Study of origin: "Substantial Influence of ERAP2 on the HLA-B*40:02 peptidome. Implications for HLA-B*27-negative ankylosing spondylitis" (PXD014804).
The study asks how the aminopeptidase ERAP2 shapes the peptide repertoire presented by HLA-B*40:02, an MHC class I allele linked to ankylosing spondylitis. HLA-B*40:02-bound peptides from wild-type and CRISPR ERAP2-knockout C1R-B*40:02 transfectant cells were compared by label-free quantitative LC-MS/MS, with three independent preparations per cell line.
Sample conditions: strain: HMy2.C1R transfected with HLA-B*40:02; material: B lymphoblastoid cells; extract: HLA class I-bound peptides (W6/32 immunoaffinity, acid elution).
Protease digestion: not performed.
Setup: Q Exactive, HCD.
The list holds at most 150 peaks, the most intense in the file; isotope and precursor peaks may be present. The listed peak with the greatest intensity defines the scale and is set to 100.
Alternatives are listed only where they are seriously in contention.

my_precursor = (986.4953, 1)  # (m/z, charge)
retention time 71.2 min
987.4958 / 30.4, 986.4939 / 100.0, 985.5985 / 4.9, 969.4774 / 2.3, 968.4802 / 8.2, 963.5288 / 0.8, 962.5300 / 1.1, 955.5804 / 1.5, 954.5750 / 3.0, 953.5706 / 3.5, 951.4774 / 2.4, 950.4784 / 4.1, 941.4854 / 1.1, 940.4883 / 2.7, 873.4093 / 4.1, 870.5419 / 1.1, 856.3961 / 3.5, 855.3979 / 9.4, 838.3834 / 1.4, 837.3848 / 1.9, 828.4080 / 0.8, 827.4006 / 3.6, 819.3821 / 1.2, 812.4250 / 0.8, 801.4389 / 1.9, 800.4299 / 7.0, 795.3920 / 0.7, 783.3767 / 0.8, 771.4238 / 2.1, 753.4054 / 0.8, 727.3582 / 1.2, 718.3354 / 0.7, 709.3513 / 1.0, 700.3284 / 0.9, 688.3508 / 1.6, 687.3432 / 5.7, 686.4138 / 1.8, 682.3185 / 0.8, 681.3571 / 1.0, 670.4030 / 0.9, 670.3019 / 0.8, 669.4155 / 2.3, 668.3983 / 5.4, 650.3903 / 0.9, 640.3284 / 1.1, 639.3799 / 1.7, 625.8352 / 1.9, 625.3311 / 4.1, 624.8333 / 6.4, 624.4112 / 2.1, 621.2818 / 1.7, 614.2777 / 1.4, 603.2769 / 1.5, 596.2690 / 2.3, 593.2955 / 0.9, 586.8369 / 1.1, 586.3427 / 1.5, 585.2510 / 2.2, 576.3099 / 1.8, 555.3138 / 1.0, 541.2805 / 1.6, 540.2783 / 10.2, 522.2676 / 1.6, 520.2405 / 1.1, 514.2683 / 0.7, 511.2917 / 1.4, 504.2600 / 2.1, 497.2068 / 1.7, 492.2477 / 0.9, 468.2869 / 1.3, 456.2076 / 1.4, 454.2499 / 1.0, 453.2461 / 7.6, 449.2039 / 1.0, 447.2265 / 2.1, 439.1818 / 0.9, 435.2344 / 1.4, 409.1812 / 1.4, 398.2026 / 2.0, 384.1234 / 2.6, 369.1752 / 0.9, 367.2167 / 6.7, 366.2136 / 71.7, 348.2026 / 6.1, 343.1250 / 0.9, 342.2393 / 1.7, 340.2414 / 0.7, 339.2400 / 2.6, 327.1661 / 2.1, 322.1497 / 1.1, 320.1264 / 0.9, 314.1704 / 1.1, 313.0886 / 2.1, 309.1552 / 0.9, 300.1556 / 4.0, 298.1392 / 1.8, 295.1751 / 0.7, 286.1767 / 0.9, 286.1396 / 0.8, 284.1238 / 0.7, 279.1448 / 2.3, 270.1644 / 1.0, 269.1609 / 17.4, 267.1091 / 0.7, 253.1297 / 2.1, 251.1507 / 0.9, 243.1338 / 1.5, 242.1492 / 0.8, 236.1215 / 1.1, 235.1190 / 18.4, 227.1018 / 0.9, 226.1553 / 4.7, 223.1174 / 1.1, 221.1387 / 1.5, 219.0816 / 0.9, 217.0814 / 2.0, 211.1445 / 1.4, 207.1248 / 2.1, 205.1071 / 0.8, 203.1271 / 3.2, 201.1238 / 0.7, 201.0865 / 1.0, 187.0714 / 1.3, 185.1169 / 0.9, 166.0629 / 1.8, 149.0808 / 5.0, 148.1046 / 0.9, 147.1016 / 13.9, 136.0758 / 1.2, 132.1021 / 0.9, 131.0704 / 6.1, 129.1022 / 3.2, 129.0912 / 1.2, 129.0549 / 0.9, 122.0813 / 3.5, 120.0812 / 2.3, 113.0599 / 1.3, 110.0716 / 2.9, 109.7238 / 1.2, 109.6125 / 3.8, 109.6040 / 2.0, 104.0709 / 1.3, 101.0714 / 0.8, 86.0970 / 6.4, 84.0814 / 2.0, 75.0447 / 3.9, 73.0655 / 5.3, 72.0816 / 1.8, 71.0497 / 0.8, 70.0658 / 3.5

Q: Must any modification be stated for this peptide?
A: No, none to report.

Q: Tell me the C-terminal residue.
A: L/I, that is, leucine or isoleucine.

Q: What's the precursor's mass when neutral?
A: That works out to 985.488 Da: (m/z − 1.00728) × 1.

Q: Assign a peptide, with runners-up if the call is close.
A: {"GELFSSPHL": "99%"}

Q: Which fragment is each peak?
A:
132.1021: y(1)
269.1609: y(2)
366.2136: y(3)
453.2461: y(4)
540.2783: y(5)
687.3432: y(6)
800.4299: y(7)
187.0714: b(2)
300.1556: b(3)
447.2265: b(4)
621.2818: b(6)
718.3354: b(7)
855.3979: b(8)
251.1507: y(2)-H2O
348.2026: y(3)-H2O
435.2344: y(4)-H2O
522.2676: y(5)-H2O
603.2769: b(6)-H2O
700.3284: b(7)-H2O
837.3848: b(8)-H2O
593.2955: a(6)
827.4006: a(8)
968.4802: precursor-H2O
986.4939: precursor
207.1248: int. PH-CO
235.1190: int. PH
243.1338: int. EL
322.1497: int. SPH
409.1812: int. SSPH
70.0658: immonium P
86.0970: immonium L/I
110.0716: immonium H
120.0812: immonium F
236.1215: int. PH isotope
270.1644: y(2) isotope
367.2167: y(3) isotope
454.2499: y(4) isotope
541.2805: y(5) isotope
688.3508: y(6) isotope
801.4389: y(7) isotope
828.4080: a(8) isotope
838.3834: b(8)-H2O isotope
856.3961: b(8) isotope
969.4774: precursor-H2O isotope
987.4958: precursor isotope

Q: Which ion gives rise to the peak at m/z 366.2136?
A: For m/z 366.2136, the assignment is y(3): the last 3 residues (PHL), charge 1+.

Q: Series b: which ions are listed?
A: b2, b3, b4, b6, b7 and b8.

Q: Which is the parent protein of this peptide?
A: HAUS augmin-like complex subunit 7 (HAUS7, Q99871), residues 166 to 174.

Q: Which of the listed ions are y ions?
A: y1, y2, y3, y4, y5, y6 and y7.